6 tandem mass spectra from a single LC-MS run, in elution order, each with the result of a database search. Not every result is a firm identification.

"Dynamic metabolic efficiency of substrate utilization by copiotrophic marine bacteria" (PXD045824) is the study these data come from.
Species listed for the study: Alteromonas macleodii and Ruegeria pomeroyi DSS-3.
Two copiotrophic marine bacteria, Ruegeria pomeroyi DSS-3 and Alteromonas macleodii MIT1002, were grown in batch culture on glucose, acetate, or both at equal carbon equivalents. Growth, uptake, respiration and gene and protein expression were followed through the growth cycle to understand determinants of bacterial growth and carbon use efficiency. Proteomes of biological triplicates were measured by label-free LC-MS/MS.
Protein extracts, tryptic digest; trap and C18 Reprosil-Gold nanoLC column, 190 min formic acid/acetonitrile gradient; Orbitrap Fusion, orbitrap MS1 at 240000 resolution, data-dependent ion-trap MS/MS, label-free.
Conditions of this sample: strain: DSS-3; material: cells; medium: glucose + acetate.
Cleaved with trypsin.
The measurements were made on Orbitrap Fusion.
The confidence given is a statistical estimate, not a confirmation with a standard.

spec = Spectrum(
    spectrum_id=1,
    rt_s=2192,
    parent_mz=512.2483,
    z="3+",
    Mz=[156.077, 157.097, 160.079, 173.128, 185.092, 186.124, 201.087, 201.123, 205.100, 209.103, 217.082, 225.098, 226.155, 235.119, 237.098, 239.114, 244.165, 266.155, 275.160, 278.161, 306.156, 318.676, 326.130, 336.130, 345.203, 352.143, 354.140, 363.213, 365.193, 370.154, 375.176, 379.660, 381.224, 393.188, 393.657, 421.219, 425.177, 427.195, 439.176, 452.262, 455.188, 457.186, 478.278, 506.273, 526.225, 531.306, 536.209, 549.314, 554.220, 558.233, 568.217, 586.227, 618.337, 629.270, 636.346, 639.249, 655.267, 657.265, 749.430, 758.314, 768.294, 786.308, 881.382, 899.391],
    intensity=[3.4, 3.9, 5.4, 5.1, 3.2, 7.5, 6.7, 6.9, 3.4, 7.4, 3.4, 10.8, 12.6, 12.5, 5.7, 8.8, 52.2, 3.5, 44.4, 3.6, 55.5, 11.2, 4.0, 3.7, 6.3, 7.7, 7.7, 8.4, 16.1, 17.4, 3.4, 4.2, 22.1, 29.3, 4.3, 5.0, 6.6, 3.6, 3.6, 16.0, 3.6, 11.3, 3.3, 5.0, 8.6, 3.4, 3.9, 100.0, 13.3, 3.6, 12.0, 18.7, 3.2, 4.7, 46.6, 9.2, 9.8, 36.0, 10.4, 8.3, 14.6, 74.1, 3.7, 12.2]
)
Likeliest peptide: MTHSEAELSPAHPK
ID confidence: 99%
Competing matches: -
Precursor error: -1.0 ppm; Bonds covered: 10 of 13; Residues whose order the peaks leave open: M1-H3, P13-K14
Annotation: 549.314 (y5), 786.308 (b7), 306.156 (internal-PAH), 244.165 (y2), 636.346 (y6), 275.160 (y5++), 657.265 (b6), 393.188 (internal-SPAH), 381.224 (y3), 586.227 (b5), 370.154 (b3), 452.262 (y4), 768.294 (b7-H2O), 226.155 (y2-H2O), 235.119 (internal-HP), 899.391 (b8), 568.217 (b5-H2O), 457.186 (b4), 318.676 (y6++), 225.098 (internal-HS), 749.430 (y7), 639.249 (b6-H2O), 239.114 (internal-TH), 363.213 (y3-H2O), 758.314 (a7), 354.140 (internal-HSE), 352.143 (b3-H2O), 209.103 (internal-AH), 201.123 (internal-LS), 201.087 (internal-EA), 425.177 (internal-HSEA), 173.128 (internal-LS-CO), 629.270 (a6), 393.657 (b7++), 157.097 (internal-SP-CO), 336.130 (internal-HSE-H2O), 881.382 (b8-H2O), 439.176 (b4-H2O), 455.188 (internal-THSE), 558.233 (a5), 205.100 (a2), 217.082 (internal-SE), 618.337 (y6-H2O), 185.092 (internal-SP)

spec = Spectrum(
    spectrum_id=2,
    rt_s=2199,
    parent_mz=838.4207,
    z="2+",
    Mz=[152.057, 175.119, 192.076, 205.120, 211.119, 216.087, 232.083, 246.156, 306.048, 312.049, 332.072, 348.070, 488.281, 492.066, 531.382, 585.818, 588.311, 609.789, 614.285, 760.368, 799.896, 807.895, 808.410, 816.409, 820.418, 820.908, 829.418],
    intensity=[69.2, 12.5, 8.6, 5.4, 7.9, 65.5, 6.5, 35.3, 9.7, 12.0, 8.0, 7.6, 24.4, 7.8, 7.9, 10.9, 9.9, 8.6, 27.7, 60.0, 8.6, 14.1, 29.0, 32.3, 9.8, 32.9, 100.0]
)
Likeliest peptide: ARAEADTTRTDLEAR
ID confidence: 90%
Competing matches: -
Precursor error: -1.0 ppm; Bonds covered: 4 of 14; Residues whose order the peaks leave open: A1-D6, T7-D11, L12-E13
Annotation: 829.418 (parent-H2O++), 246.156 (y2), 614.285 (b6), 488.281 (y4), 175.119 (y1), 211.119 (b2-NH3)

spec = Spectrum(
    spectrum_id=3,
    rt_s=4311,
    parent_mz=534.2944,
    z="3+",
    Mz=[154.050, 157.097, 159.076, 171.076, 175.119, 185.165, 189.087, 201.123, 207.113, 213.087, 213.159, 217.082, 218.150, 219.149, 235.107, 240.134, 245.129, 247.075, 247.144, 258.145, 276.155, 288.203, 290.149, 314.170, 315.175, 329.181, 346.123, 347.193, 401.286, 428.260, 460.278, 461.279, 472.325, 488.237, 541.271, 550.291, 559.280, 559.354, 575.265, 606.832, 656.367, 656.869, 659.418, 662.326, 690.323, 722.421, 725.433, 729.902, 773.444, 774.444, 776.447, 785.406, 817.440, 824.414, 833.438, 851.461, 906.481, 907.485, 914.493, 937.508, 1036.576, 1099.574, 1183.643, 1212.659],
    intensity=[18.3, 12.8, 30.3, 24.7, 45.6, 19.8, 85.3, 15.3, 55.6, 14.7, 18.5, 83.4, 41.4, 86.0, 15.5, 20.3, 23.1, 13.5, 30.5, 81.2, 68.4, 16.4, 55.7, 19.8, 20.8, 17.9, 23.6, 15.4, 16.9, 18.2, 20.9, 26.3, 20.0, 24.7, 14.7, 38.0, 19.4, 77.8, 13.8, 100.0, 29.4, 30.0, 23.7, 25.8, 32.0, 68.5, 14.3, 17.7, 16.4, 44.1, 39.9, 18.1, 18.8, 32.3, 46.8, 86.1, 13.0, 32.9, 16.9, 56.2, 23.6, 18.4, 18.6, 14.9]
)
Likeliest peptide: AAFVLASRPISPDEK
ID confidence: 99%
Competing matches: -
Precursor error: -0.4 ppm; Bonds covered: 8 of 14; Residues whose order the peaks leave open: A6-R8, P9-I10, P12-D13, E14-K15
Annotation: 606.832 (y11++), 258.145 (y2-H2O), 276.155 (y2), 290.149 (b3), 550.291 (y10++), 656.869 (y12++ iso1), 656.367 (y12++), 488.237 (y4), 315.175 (internal-ASR), 1099.574 (y10), 428.260 (internal-LASR), 785.406 (y7), 729.902 (y13++), 1212.659 (y11), 575.265 (y5)
Likely interfering peptide: SRDLSMPGSGLGGIEK [z=3] - 559.280 (b5), 690.323 (b6), 817.440 (y9), 914.493 (y10)

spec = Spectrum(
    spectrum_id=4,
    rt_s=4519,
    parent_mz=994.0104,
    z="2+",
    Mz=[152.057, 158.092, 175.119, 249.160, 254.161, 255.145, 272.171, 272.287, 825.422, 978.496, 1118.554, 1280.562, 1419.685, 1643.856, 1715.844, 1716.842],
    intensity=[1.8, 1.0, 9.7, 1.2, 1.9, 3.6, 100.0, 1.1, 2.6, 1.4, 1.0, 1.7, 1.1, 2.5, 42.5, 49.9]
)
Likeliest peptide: YISPGMIEARPGAVTGDPR
ID confidence: 60%
Competing matches: -
Annotation: 272.171 (y2), 1716.842 (b17 iso1), 1715.844 (b17), 175.119 (y1), 255.145 (y2-NH3), 254.161 (y2-H2O), 249.160 (a2), 158.092 (y1-NH3), 1118.554 (b10)

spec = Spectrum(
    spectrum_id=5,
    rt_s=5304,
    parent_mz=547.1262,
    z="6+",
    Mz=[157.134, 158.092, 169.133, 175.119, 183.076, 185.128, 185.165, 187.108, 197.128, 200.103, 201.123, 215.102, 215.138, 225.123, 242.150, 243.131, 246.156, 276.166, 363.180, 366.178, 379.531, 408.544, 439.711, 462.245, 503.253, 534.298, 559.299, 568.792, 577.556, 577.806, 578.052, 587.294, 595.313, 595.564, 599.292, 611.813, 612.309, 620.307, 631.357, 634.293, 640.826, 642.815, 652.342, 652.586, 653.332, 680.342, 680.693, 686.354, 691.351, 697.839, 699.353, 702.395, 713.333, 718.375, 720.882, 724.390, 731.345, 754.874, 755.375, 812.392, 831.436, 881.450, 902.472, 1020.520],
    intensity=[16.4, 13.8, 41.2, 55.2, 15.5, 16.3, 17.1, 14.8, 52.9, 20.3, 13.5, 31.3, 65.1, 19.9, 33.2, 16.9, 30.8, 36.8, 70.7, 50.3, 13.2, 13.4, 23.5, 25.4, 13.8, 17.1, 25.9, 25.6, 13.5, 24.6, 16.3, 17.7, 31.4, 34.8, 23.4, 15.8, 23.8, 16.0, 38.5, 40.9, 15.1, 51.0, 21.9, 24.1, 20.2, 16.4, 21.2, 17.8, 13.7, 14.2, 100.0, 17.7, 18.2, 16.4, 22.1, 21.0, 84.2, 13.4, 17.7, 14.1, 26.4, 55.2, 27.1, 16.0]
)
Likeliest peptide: VIDGDRPDRPRPANAEPVTIHAVELPVMGR
ID confidence: 60%
Competing matches: -
Annotation: 363.180 (y3), 175.119 (y1), 559.299 (y5), 462.245 (y4), 686.354 (b19+++), 587.294 (b16+++), 702.395 (y13-H2O++), 185.165 (a2), 1020.520 (b19-NH3++), 158.092 (y1-NH3)

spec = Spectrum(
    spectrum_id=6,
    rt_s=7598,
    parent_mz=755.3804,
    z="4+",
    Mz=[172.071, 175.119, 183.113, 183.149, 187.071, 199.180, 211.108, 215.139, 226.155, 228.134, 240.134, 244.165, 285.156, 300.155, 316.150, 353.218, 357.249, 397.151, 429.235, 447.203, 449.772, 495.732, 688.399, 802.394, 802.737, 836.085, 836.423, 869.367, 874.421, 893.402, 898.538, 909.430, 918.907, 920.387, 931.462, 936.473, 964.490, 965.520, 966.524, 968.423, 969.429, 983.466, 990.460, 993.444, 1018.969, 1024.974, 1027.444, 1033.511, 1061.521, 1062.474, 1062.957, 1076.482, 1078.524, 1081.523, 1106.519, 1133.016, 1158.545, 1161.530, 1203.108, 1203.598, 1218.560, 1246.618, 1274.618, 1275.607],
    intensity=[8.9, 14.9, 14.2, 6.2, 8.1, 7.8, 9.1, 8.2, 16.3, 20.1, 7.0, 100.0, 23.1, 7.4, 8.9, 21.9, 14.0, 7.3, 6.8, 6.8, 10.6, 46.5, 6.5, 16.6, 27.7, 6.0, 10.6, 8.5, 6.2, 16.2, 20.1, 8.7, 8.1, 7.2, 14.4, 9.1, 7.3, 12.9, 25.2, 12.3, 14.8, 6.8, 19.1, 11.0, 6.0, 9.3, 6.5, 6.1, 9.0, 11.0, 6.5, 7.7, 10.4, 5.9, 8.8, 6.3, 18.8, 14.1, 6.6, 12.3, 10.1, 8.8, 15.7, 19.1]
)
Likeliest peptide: INGLDTPWGHADAEAVRDMDADVVLLPK
ID confidence: 90%
Competing matches: -
Precursor error: +0.3 ppm; Bonds covered: 9 of 27; Residues whose order the peaks leave open: I1-N2, P7-W8, G9-H10, A11-L25, P27-K28
Annotation: 244.165 (y2), 285.156 (b3), 228.134 (b2), 802.394 (y22+++), 226.155 (y2-H2O), 357.249 (y3), 836.423 (y23+++ iso1), 211.108 (b2-NH3), 1061.521 (y20++), 300.155 (internal-EAV), 964.490 (y18++), 1203.108 (y22++), 874.421 (y24+++), 836.085 (y23+++)